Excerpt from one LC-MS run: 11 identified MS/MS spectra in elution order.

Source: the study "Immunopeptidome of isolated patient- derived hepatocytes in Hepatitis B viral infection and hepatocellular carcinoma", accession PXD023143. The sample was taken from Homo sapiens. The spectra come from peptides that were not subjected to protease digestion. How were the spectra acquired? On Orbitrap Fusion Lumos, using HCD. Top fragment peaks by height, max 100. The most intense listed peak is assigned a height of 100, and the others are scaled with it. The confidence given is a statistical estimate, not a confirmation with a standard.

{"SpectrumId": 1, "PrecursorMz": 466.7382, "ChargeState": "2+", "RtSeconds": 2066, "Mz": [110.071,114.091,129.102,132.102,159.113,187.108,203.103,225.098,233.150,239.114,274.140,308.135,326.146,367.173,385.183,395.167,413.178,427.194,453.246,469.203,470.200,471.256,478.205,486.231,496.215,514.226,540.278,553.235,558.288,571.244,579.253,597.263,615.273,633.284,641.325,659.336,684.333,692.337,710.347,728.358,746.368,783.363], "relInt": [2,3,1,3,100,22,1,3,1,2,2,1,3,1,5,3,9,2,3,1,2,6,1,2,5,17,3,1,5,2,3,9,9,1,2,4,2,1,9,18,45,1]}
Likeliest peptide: SVSTSHTTI, near certain, 99%
Backbone bonds with an ion: 6 of 8 | Source protein: Keratin, type II cytoskeletal 1 (KRT1, P04264) | Order not fixed by the main ion series: S1-V2, H6-T7
Ions assigned:
132.102 y1
233.150 y2
471.256 y4
558.288 y5
659.336 y6
746.368 y7
187.108 b2
274.140 b3
114.091 y1-H2O
453.246 y4-H2O
540.278 y5-H2O
641.325 y6-H2O
728.358 y7-H2O
783.363 b8-H2O
159.113 a2
203.103 internal-TT
225.098 internal-SH
239.114 internal-HT
308.135 internal-TSH-H2O
326.146 internal-TSH
413.178 internal-STSH
427.194 internal-TSHT
110.071 Imm-H

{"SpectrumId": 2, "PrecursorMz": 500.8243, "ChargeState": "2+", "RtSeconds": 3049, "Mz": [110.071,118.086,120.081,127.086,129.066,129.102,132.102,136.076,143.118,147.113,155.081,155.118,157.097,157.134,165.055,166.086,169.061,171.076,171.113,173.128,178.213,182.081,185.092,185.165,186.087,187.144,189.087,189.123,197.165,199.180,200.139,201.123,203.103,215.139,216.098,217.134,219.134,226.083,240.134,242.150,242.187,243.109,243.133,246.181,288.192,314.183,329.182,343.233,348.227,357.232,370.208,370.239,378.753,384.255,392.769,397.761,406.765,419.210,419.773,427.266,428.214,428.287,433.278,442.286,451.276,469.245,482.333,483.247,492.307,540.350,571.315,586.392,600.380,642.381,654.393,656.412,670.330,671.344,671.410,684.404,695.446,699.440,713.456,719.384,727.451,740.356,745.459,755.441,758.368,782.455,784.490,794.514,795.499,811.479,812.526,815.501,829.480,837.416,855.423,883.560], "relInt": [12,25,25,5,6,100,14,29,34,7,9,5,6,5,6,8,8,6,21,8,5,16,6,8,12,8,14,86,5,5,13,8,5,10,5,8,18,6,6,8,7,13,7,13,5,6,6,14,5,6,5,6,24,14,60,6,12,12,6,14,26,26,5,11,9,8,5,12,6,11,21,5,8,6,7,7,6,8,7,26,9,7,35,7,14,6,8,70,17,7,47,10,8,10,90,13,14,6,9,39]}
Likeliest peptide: KLKETLVAV, near certain, 99%
Backbone bonds with an ion: 4 of 8 | Source protein: Nesprin-1 (SYNE1, Q8NF91) | Order not fixed by the main ion series: K1-L2, K3-L6
Ions assigned:
118.086 y1
189.123 y2
288.192 y3
242.187 b2
713.456 b6
357.232 b6++
812.526 b7
406.765 b7++
883.560 b8
442.286 b8++
171.113 y2-H2O
695.446 b6-H2O
348.227 b6-H2O++
794.514 b7-H2O
795.499 b7-NH3
397.761 b7-H2O++
433.278 b8-H2O++
492.307 parent-NH3++

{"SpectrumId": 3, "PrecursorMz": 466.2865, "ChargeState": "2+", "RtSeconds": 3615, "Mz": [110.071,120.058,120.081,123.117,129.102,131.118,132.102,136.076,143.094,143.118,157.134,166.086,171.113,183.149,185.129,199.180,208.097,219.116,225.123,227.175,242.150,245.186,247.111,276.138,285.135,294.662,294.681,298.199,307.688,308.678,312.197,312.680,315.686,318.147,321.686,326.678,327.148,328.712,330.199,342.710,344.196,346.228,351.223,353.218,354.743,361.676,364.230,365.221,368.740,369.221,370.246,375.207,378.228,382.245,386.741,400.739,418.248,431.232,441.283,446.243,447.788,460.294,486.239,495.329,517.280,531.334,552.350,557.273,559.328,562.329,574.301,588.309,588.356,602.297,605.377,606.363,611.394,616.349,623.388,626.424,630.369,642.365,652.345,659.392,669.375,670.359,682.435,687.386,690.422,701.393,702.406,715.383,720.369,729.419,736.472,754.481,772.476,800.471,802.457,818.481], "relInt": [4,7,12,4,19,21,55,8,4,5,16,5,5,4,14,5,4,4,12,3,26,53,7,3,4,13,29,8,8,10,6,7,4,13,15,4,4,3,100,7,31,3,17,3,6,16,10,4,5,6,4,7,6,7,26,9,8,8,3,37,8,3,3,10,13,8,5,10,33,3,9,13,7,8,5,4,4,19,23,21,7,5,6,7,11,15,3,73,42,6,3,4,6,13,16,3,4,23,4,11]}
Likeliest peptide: LQKM[Oxidation]VALL, near certain, 99%
Backbone bonds with an ion: 7 of 7 | Source protein: Catenin beta-1 (CTNNB1, P35222) | Order not fixed by the main ion series: none
Ions assigned:
132.102 y1
245.186 y2
562.329 y5
690.422 y6
818.481 y7
242.150 b2
370.246 b3
517.280 b4
616.349 b5
308.678 b5++
687.386 b6
344.196 b6++
800.471 b7
400.739 b7++
227.175 y2-H2O
626.424 y6-CH4SO
754.481 y7-CH4SO
225.123 b2-NH3
353.218 b3-NH3
552.350 b5-CH4SO
623.388 b6-CH4SO
669.375 b6-H2O
670.359 b6-NH3
736.472 b7-CH4SO
588.356 a5
659.392 a6
772.476 a7
318.147 internal-M[Oxidation]VA
375.207 internal-KM[Oxidation]V
431.232 internal-M[Oxidation]VAL
446.243 internal-KM[Oxidation]VA

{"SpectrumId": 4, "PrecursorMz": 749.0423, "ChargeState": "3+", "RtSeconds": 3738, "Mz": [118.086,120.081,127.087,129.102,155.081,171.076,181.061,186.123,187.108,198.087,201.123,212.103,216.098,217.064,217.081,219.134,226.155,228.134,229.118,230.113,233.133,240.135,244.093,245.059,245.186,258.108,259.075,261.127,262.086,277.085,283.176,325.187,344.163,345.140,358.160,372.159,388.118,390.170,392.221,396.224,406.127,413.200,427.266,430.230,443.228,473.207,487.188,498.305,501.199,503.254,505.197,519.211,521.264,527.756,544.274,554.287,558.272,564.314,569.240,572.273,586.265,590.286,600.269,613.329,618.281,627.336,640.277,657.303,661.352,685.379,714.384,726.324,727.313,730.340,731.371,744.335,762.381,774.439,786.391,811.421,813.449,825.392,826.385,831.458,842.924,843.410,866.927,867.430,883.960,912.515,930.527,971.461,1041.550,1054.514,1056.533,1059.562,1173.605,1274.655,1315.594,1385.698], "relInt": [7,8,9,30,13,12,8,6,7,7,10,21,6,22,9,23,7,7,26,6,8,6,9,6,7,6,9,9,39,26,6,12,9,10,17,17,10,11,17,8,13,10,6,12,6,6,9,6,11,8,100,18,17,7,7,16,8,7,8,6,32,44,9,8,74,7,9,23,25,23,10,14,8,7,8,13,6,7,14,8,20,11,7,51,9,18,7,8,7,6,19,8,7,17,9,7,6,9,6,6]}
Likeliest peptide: M[Oxidation]NPNIASVQTNEVGLKQADTV, near certain, 99%
Backbone bonds with an ion: 14 of 20 | Source protein: Carbamoyl-phosphate synthase [ammonia], mitochondrial (CPS1, P31327) | Order not fixed by the main ion series: M1-N2, P3-I5, K16-D19
Ions assigned:
118.086 y1
219.134 y2
661.352 y6
774.439 y7
831.458 y8
930.527 y9
1059.562 y10
1173.605 y11
1274.655 y12
262.086 b2
586.265 b5
657.303 b6
744.335 b7
843.410 b8
971.461 b9
1315.594 b12
201.123 y2-H2O
813.449 y8-H2O
912.515 y9-H2O
1041.550 y10-H2O
1385.698 y13-NH3
198.087 b2-CH4SO
245.059 b2-NH3
569.240 b5-NH3
640.277 b6-NH3
726.324 b7-H2O
727.313 b7-NH3
825.392 b8-H2O
558.272 a5
325.187 internal-PNI
345.140 internal-TNE
396.224 internal-PNIA
427.266 internal-GLKQ
443.228 internal-VQTN

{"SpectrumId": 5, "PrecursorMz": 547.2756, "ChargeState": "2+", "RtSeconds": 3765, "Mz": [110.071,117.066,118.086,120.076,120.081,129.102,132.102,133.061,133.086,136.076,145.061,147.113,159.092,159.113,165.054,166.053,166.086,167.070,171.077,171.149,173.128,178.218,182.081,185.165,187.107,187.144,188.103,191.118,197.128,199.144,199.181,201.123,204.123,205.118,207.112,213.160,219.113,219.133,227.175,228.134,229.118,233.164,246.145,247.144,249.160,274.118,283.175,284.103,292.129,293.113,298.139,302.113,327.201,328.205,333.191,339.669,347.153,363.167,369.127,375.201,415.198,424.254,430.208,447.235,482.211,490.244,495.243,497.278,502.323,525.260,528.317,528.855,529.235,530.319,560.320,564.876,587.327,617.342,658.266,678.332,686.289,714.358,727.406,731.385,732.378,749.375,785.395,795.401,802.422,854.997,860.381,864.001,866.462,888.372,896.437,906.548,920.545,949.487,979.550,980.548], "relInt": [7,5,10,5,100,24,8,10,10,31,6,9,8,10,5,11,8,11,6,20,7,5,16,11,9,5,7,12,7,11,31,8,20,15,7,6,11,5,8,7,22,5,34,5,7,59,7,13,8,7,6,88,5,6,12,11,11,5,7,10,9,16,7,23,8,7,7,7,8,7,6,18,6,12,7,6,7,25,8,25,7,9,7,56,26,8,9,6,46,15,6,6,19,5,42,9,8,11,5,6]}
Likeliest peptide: GSFANGINWK, near certain, 99%
Backbone bonds with an ion: 8 of 9 | Source protein: Ficolin-2 (FCN2, Q15485) | Order not fixed by the main ion series: G1-S2
Ions assigned:
147.113 y1
333.191 y2
447.235 y3
560.320 y4
617.342 y5
731.385 y6
802.422 y7
949.487 y8
145.061 b2
292.129 b3
363.167 b4
129.102 y1-H2O
430.208 y3-NH3
714.358 y6-NH3
785.395 y7-NH3
274.118 b3-H2O
117.066 a2
120.081 Imm-F
159.092 Imm-W

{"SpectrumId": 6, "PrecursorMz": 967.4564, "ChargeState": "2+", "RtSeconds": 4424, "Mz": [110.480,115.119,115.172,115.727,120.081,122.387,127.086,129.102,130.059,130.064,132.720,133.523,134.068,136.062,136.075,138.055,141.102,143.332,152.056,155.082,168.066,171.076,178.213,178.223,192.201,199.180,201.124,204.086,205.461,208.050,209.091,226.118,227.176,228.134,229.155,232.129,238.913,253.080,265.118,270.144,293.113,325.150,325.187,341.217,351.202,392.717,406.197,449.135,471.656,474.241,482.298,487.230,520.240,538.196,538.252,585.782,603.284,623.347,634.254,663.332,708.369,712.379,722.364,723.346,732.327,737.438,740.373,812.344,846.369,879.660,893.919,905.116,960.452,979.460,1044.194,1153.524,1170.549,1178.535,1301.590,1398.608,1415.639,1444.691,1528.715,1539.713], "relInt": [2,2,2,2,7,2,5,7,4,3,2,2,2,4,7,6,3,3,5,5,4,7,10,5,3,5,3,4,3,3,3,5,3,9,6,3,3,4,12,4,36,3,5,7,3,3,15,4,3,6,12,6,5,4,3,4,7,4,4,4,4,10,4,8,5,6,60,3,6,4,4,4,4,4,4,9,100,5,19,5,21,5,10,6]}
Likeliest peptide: YEILNMPNLNEEQRNG, near certain, 99%
Backbone bonds with an ion: 9 of 15 | Source protein: Immunoglobulin G-binding protein A (spa, P38507) | Order not fixed by the main ion series: Y1-E2, P7-L9, Q13-G16
Ions assigned:
474.241 y4
603.284 y5
732.327 y6
846.369 y7
1170.549 y10
585.782 y10++
1301.590 y11
1415.639 y12
1528.715 y13
293.113 b2
406.197 b3
1153.524 y10-NH3
1398.608 y12-NH3
265.118 a2
199.180 internal-IL-CO
227.176 internal-IL
228.134 internal-LN
325.187 internal-PNL
341.217 internal-ILN
136.075 Imm-Y

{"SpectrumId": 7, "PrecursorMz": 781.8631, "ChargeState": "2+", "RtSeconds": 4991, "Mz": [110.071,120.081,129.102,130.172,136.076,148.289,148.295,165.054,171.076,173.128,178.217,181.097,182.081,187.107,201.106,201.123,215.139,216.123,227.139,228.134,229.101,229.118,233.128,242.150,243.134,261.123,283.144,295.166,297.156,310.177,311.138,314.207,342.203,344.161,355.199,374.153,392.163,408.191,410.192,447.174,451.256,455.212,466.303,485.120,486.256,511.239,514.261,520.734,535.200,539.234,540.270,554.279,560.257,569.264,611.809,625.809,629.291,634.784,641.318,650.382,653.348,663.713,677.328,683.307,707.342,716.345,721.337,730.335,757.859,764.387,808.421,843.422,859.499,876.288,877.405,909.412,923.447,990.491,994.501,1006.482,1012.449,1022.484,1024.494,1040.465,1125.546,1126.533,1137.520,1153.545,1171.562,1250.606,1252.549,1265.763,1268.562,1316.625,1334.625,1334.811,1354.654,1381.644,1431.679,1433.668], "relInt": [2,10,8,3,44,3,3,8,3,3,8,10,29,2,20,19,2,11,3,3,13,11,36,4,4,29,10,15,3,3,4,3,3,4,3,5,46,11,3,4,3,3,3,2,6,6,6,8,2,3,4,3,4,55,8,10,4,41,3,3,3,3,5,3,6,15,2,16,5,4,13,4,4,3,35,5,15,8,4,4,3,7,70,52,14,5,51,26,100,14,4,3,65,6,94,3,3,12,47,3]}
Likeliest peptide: MPYFTDREIDLY, near certain, 99%
Backbone bonds with an ion: 10 of 11 | Source protein: Unconventional myosin-If (MYO1F, O00160) | Order not fixed by the main ion series: R7-E8
Ions assigned:
182.081 y1
295.166 y2
410.192 y3
808.421 y6
923.447 y7
1024.494 y8
1171.562 y9
1334.625 y10
1431.679 y11
716.345 y11++
229.101 b2
392.163 b3
539.234 b4
520.734 b8++
1153.545 b9
1268.562 b10
634.784 b10++
1381.644 b11
1006.482 y8-H2O
1316.625 y10-H2O
707.342 y11-H2O++
374.153 b3-H2O
201.106 a2
511.239 a4
1125.546 a9
201.123 internal-ID-CO
215.139 internal-EI-CO
229.118 internal-ID
233.128 internal-PY-CO
243.134 internal-EI
261.123 internal-PY
283.144 internal-YF-CO
311.138 internal-YF
342.203 internal-IDL
408.191 internal-PYF
514.261 internal-DREI
120.081 Imm-F
136.076 Imm-Y

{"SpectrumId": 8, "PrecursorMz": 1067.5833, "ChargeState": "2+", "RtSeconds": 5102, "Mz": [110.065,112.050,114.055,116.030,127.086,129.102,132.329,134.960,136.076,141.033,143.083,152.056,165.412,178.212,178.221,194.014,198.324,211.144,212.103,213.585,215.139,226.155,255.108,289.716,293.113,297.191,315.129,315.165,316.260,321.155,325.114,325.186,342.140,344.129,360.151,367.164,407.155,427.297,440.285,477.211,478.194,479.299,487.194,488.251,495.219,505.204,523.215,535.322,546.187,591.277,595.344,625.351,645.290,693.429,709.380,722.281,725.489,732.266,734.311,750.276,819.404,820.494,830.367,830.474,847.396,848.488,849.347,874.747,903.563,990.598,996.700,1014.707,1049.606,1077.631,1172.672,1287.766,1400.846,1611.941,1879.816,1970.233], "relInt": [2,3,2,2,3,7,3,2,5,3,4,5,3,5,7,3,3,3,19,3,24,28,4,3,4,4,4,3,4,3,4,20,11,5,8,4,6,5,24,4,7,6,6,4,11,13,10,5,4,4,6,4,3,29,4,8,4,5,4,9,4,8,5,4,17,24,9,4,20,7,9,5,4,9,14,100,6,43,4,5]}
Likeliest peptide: SSGGAYPNIPLSSPLPGVPKPV, very likely, 90%
Backbone bonds with an ion: 10 of 21 | Source protein: Mitochondrial-processing peptidase subunit alpha (PMPCA, Q10713) | Order not fixed by the main ion series: S1-A5, P7-N8, P10-L11, P14-L15, P16-V18, P19-K20, P21-V22
Ions assigned:
215.139 y2
440.285 y4
693.429 y7
903.563 y9
990.598 y10
1077.631 y11
1287.766 y13
1400.846 y14
1611.941 y16
360.151 b5
523.215 b6
734.311 b8
847.396 b9
342.140 b5-H2O
505.204 b6-H2O
830.367 b9-NH3
495.219 a6
819.404 a9
211.144 internal-IP
212.103 internal-PN
226.155 internal-PK
325.186 internal-PNI
479.299 internal-PGVPK
488.251 internal-YPNI
535.322 internal-PNIPL
595.344 internal-PLSSPL
136.076 Imm-Y

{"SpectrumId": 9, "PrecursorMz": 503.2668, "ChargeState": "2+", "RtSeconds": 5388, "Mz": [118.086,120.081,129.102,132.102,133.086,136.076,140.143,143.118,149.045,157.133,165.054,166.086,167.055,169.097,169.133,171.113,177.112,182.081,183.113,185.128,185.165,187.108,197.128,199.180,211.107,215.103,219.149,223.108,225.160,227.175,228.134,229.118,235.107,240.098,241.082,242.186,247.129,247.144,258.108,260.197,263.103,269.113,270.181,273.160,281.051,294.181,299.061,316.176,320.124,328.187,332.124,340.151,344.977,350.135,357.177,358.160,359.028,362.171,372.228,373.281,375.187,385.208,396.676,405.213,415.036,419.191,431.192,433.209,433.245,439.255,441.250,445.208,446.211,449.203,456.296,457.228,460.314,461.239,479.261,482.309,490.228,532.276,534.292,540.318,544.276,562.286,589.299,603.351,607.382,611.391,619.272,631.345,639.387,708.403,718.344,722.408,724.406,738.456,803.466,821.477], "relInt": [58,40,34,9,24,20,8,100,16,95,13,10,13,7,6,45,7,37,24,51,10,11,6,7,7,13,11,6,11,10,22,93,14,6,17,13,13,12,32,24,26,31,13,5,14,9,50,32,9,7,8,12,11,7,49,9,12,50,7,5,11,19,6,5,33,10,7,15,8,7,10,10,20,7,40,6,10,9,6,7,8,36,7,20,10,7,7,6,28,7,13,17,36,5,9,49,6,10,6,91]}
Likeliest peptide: GLVDFVQEV, near certain, 99%
Backbone bonds with an ion: 7 of 8 | Source protein: Long-chain fatty acid transport protein 2 (SLC27A2, O14975) | Order not fixed by the main ion series: G1-L2
Ions assigned:
118.086 y1
247.129 y2
375.187 y3
171.113 b2
270.181 b3
385.208 b4
532.276 b5
631.345 b6
229.118 y2-H2O
357.177 y3-H2O
358.160 y3-NH3
457.228 y4-NH3
718.344 y6-H2O
143.118 a2
242.186 a3
603.351 a6
328.187 internal-LVD
362.171 internal-VDF
461.239 internal-VDFV
490.228 internal-DFVQ
120.081 Imm-F

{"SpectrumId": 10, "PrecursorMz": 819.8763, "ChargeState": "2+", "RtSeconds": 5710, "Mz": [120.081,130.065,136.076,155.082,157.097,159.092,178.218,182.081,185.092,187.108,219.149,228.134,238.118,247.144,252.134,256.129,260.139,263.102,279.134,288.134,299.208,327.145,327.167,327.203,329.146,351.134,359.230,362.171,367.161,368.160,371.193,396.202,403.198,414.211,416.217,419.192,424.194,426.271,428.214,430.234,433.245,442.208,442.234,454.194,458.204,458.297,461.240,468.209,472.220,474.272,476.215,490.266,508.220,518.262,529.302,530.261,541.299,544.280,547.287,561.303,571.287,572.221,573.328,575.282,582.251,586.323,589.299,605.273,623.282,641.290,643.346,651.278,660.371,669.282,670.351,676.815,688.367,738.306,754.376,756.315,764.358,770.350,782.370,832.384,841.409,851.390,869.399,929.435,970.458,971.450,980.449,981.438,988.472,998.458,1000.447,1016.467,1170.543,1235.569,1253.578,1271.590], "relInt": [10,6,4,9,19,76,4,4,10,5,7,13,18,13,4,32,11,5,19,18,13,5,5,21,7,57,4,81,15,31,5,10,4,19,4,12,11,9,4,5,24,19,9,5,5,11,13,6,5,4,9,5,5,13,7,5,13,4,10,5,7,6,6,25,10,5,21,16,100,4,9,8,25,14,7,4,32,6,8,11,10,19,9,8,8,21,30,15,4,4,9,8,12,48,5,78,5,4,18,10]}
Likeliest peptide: SPPGDTNSLFPGTWY, near certain, 99%
Backbone bonds with an ion: 9 of 14 | Source protein: Hydroxymethylglutaryl-CoA synthase, mitochondrial (HMGCS2, P54868) | Order not fixed by the main ion series: S1-P2, P3-D5, T6-N7, P11-G12
Ions assigned:
182.081 y1
368.160 y2
623.282 y5
770.350 y6
970.458 y8
185.092 b2
454.194 b5
669.282 b7
756.315 b8
869.399 b9
1016.467 b10
1170.543 b12
1271.590 b13
508.220 y4-H2O
605.273 y5-H2O
651.278 b7-H2O
738.306 b8-H2O
851.390 b9-H2O
998.458 b10-H2O
1253.578 b13-H2O
157.097 a2
641.290 a7
841.409 a9
988.472 a10
238.118 internal-PGT-H2O
252.134 internal-PPG
256.129 internal-PGT
367.161 internal-PPGD
403.198 internal-FPGT
416.217 internal-TNSL
442.208 internal-PGTW
468.209 internal-PPGDT
582.251 internal-PPGDTN
120.081 Imm-F
136.076 Imm-Y
159.092 Imm-W

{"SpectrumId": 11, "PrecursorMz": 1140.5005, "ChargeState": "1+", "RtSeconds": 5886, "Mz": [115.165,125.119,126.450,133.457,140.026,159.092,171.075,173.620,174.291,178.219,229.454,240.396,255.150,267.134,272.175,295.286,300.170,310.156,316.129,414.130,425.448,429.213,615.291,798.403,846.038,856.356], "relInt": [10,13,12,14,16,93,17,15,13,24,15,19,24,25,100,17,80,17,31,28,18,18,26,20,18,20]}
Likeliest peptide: WLWEDGSTF, very likely, 90%
Backbone bonds with an ion: 3 of 8 | Source protein: C-type lectin domain family 7 member A (CLEC7A, Q9BXN2) | Order not fixed by the main ion series: W1-L2, W3-E4, D5-S7, T8-F9
Ions assigned:
267.134 y2
300.170 b2
615.291 b4
856.356 b7-H2O
272.175 a2
316.129 internal-WE
429.213 internal-LWE
159.092 Imm-W